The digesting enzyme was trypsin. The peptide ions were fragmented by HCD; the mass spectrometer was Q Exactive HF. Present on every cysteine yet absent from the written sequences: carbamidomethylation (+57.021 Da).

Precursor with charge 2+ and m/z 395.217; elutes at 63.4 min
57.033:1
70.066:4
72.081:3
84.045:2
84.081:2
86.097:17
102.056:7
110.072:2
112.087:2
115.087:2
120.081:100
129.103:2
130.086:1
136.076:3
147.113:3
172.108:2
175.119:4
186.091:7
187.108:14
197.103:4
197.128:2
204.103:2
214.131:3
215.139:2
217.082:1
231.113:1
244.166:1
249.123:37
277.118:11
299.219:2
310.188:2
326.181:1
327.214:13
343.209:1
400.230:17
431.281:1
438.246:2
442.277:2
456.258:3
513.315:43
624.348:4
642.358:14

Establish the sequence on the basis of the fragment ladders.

With a charge of 2+, the precursor at m/z 395.217 amounts to 788.419 Da as a neutral molecule.

y series, read from the C-terminus, beginning at water plus a proton (19.018):
y2 187.108: +168.090 = a gap, perhaps A + P
y3 343.209: +156.101 = R
y4 400.230: +57.021 = G
y5 513.315: +113.085 = L/I
y6 642.358: +129.043 = E
Beyond the last y ion, up to the whole peptide (MH+): 147.07 = F

Combined: FELGR(168.090 Da). These steps give only the mass of each gap. Mass does not tell L from I, so L stands for either.

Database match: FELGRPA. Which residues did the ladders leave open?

Gap 168.090 -> PA (168.090)
Whole peptide: calculated 788.418 Da, measured 788.419.

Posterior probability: 0.99
Explained peaks:
70.066  imm(P)
84.045  imm(E-H2O)
86.097  imm(L/I)
102.056  imm(E)
112.087  imm(R-NH3)
120.081  imm(F)
187.108  y(2)
214.131  GR internal
249.123  a(2)
277.118  b(2)
326.181  y(3)-NH3
327.214  LGR internal
343.209  y(3)
400.230  y(4)
456.258  ELGR internal
513.315  y(5)
624.348  y(6)-H2O
642.358  y(6)